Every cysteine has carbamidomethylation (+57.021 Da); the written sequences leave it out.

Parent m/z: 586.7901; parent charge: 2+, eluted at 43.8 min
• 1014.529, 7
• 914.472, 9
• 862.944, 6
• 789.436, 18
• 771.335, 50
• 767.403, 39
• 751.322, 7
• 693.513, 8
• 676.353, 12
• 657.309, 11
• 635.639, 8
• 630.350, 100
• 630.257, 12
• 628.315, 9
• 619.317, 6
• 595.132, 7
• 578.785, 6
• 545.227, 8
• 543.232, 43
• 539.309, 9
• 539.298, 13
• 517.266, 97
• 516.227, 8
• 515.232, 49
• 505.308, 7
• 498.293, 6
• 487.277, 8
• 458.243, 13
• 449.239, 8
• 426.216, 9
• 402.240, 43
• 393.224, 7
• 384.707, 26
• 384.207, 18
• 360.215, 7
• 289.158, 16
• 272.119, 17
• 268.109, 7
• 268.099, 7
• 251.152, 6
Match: [Glu->pyro-Glu]-EFFHIDIGGR
Certainty: fair
Precursor neutral mass: 1171.566 Da
Labelled peaks:
289.16 y3+
402.24 y4+
517.27 y5+
630.35 y6+
767.40 y7+
384.21 y7++
914.47 y8+
543.23 b4+
771.34 b6+
515.23 a4+

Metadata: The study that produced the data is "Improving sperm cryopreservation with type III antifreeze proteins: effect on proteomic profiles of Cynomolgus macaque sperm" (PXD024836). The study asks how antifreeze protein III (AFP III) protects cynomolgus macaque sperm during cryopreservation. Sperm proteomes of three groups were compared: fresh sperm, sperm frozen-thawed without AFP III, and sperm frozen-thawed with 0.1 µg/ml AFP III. The protease here was trypsin. The experiment used timsTOF Pro as its mass spectrometer.